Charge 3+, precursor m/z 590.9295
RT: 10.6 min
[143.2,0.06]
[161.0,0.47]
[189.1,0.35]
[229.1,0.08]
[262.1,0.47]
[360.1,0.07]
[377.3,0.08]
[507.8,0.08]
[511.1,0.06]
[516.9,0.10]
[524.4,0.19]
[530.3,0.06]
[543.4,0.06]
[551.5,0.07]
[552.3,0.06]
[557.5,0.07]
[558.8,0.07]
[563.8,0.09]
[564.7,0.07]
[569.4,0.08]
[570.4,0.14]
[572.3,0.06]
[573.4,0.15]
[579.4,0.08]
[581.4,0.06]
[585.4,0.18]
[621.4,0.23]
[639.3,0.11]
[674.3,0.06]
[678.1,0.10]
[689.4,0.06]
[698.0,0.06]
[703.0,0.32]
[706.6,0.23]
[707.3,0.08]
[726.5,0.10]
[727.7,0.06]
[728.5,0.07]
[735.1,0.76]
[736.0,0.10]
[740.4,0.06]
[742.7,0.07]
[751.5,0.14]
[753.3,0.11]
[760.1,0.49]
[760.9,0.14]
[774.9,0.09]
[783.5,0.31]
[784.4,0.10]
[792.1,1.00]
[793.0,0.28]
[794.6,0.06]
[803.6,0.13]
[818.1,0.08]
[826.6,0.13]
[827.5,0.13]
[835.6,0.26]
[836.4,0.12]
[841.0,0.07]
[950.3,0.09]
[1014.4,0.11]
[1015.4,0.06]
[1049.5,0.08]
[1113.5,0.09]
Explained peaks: y_2 +SR at 262.1 | y_3 +D at 377.3 | y_4 +M(+15.99) at 524.4 | y_5 +D at 639.3 | y_6 +N at 753.3 | y_8 +NM(+15.99) at 1014.4 | y_8 2+ at 507.8 | y_9 +V at 1113.5 | y_10 2+ +K at 621.4 | y_11 2+ +I at 678.1 | y_12 2+ +G at 706.6 | y_13 2+ +G at 735.1 | y_14 2+ +N at 792.1 | y_15 2+ +S at 835.6 | b_2 +TS at 189.1 | b_6 at 530.3 | y_15-H2O 2+ at 826.6 | b_8-NH3 at 740.4 | a_2 at 161.0 | y_8 isotope at 1015.4
Assignment: TSNGGIKVNM(+15.99)NDM(+15.99)DSR
Estimated probability: 0.99
Modified residues: oxidation on M10 and oxidation on M13
Formula: C67H115N23O29S2
Theoretical neutral mass: 1769.7672 Da
Bonds covered: 13 of 15
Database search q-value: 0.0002
Organism: Ruminiclostridium cellulolyticum
Neutral mass: 1769.767 Da
Order taken from the database: N9-M10, S15-R16

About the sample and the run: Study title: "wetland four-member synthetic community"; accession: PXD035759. Sample conditions: organism: Ruminiclostridium cellulolyticum + Desulfovibrio vulgaris + Methanospirillum hungatei + Methanosaeta concilii; strain: H10 + Hildenborough + JF-1 + GP6; material: cells (quad-culture cell pellet); medium: modified VM medium with 10 g/L cellulose. The enzyme used for digestion was trypsin. Instrument: LTQ Orbitrap Elite (fragmentation by HCD). MS2 resolution: low (0.5 m/z tolerance).